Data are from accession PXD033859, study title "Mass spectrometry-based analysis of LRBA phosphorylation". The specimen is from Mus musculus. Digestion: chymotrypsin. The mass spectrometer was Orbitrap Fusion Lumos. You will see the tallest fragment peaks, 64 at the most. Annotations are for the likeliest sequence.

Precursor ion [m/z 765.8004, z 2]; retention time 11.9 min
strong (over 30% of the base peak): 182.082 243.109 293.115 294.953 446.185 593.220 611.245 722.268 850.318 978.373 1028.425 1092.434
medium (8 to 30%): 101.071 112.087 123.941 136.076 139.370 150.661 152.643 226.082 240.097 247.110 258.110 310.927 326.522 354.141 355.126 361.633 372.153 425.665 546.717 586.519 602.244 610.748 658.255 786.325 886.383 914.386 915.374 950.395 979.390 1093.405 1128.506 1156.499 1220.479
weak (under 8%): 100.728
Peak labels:
ion	m/z
y1	182.082
b3	446.185
b4	593.220
b5	722.268
b5 2+	361.633
b6	850.318
b6 2+	425.665
b7	978.373
b8	1092.434
b8 2+	546.717
b9	1220.479
b9 2+	610.748
y2-H2O	293.115
b6-CH4SO	786.325
b7-CH4SO	914.386
b8-CH4SO	1028.425
b9-NH3 2+	602.244
int EQ-H2O	240.097
int QN	243.109
int EQ	258.110
int NQE-H2O	354.141
int NQE	372.153
immonium Q	101.071
immonium R-NH3	112.087
immonium Y	136.076
b9 2+ isotope	611.245
What it could be:
#1 RC(cam)EM(ox)EQQNQEY, high, 99%
Calculated mass: 1529.5875 Da | Measured neutral mass: 1529.586 Da